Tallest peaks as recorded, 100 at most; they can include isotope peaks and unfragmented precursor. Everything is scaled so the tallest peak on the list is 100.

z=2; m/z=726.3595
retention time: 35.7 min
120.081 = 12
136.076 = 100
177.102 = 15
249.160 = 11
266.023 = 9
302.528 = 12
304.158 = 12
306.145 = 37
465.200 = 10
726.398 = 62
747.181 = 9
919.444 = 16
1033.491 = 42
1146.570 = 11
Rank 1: AAYLNSTQAIDER
Est. probability: 90%
Formula: C61H98N18O23; Theoretical neutral mass: 1450.7052 Da; Error: -0.5 ppm; Backbone bonds with an ion: 4 of 12; Neutral mass: 1450.704 Da
Annotation:
136.076: immonium Y
304.158: y(2)
306.145: b(3)
919.444: y(8)
1033.491: y(9)
1146.570: y(10)

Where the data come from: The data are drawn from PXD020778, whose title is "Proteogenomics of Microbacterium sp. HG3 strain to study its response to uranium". Material from Microbacterium sp. was analysed. Sample details: strain: HG3. Cleavage enzyme: trypsin. Instrument = Q Exactive HF.